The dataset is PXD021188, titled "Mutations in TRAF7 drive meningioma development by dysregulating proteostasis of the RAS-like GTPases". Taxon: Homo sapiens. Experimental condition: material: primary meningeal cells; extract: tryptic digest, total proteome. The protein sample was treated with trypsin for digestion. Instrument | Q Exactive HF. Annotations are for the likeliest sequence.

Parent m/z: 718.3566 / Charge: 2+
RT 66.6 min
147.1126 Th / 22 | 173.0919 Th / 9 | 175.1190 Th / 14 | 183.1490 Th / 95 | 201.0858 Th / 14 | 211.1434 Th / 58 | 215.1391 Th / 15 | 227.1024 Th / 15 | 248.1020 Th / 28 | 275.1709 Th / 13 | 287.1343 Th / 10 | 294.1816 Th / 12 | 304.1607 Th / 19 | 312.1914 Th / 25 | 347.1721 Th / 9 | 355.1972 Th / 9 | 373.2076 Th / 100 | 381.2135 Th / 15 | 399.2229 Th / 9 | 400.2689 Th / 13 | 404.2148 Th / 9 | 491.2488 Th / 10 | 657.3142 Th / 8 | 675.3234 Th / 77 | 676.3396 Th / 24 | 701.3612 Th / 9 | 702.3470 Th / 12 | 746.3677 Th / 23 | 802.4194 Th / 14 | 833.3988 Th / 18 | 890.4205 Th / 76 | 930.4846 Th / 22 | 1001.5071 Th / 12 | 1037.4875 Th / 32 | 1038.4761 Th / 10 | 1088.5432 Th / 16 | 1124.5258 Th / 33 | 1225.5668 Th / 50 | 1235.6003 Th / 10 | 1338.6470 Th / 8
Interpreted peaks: {"y1": 147.11, "a2": 183.15, "b2": 211.14, "int LT": 215.14, "y3": 275.17, "b3-H2O": 294.18, "b3": 312.19, "b4-H2O": 381.21, "b4": 399.22, "y4": 404.21, "y5": 491.25, "y7-H2O": 657.31, "y7": 675.32, "y8": 746.37, "y9": 833.40, "y10": 890.42, "y11": 1037.49, "y12": 1124.53, "y13": 1225.57, "y14": 1338.65}
Proposed peptides:
1. PLTSFGSAPSSEGAK [fairly confident]
Precursor mass error: -0.3 ppm | Intensity explained: 62% | Neutral mass: 1434.699 Da | Order not fixed by the main ion series: P9-S10, G13-A14